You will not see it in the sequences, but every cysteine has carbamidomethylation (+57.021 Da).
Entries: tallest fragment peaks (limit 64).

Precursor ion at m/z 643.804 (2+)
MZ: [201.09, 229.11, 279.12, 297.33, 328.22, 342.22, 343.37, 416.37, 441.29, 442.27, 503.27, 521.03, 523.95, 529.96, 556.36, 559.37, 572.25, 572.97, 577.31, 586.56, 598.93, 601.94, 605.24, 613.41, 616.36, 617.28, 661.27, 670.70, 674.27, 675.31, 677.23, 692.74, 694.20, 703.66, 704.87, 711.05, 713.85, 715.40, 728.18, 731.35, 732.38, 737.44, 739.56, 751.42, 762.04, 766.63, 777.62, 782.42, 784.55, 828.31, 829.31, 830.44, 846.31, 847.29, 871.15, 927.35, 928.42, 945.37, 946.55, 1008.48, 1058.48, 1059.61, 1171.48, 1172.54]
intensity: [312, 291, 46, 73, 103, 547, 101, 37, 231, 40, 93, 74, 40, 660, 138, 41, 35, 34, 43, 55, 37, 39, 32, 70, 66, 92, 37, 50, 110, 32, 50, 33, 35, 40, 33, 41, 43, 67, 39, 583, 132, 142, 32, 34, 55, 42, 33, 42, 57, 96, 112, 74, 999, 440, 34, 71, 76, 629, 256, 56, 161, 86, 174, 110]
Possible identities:
#1 DIIVDGGNSHYP | 99%
Mods: none
Elemental formula: C56H83N15O20
Theoretical neutral mass: 1285.5939 Da
Share of listed intensity explained: 78%
Backbone bonds with an ion: 8 of 11
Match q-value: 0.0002
From protein: 6-phosphogluconate dehydrogenase, decarboxylating (SPBC660.16, P78812)
Position in protein: 99-110
Observed mass: 1285.593 Da
Order not shown by the fragments: D1-I2, S9-H10, Y11-P12
Ion assignments:
- 846.31: y8+
- 529.96: y10++
- 945.37: y9+
- 731.35: y7+
- 342.22: b3+
- 847.29: y8+ isotope
- 201.09: a2+
- 229.11: b2+
- 946.55: y9+ isotope
- 441.29: b4+
- 1171.48: y11+ or b11+
- 1058.48: y10+
- 556.36: b5+
- 732.38: y7+ isotope
- 829.31: y8-NH3+
- 674.27: y6+
- 828.31: y8-H2O+
- 503.27: y4+
- 617.28: y5+
- 1059.61: y10+ isotope
- 928.42: y9-NH3+
- 830.44: y8-NH3+ isotope
- 927.35: y9-H2O+
- 613.41: b6+
- 1008.48: b10+
- 279.12: y2+
- 442.27: b4+ isotope
- 675.31: y6+ isotope

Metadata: Material from Schizosaccharomyces pombe OY26 was analysed. Recorded for this sample: strain: oy26; material: whole cell lysate; extract: in-gel digest with AspN. Digestion was done with Asp-N. Instrument used: LTQ Orbitrap Elite. Fragmentation used: CID. Expect fragment mass errors of up to 0.5 m/z.